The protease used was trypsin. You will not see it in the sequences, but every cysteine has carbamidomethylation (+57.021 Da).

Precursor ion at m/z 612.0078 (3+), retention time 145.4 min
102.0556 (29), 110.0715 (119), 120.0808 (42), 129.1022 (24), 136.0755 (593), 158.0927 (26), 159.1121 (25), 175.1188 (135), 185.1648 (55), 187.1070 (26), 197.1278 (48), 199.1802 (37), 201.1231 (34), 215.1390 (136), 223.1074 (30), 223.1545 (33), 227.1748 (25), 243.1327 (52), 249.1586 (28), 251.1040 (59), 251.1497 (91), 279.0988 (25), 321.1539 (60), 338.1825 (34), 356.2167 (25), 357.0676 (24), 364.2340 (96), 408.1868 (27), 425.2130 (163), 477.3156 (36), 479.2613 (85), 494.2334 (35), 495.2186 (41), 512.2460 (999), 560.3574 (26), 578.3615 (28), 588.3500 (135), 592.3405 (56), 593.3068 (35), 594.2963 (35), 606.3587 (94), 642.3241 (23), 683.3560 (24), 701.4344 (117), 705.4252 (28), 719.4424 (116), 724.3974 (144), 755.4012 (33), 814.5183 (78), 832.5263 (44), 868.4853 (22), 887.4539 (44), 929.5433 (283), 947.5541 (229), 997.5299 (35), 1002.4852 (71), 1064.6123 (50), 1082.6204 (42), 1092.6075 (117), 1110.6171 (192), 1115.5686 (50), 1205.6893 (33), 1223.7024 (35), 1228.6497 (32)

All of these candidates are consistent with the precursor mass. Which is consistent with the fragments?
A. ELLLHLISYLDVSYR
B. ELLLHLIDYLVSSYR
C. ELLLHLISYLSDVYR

Choice B, ELLLHLIDYLVSSYR.

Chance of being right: 99%
Annotated peaks: 175.1188: y1, 338.1825: y2, 425.2130: y3, 512.2460: y4, 724.3974: y6, 887.4539: y7, 1002.4852: y8, 1115.5686: y9, 1228.6497: y10, 683.3560: y11^2, 243.1327: b2, 356.2167: b3, 606.3587: b5, 719.4424: b6, 832.5263: b7, 947.5541: b8, 1110.6171: b9, 1223.7024: b10, 158.0927: y1-NH3, 321.1539: y2-NH3, 408.1868: y3-NH3, 494.2334: y4-H2O, 495.2186: y4-NH3, 593.3068: y5-H2O, 588.3500: b5-H2O, 701.4344: b6-H2O, 814.5183: b7-H2O, 929.5433: b8-H2O, 1092.6075: b9-H2O, 1205.6893: b10-H2O, 102.0556: a1, 215.1390: a2, 578.3615: a5, 1082.6204: a9, 159.1121: internal VS-CO, 187.1070: internal VS, 199.1802: internal LL-CO, 223.1074: internal SY-CO, 223.1545: internal LH-CO, 227.1748: internal LL, 251.1040: internal SY, 251.1497: internal LH, 279.0988: internal DY, 364.2340: internal LLH, 477.3156: internal LLLH, 479.2613: internal HLID, 110.0715: Imm-H, 136.0755: Imm-Y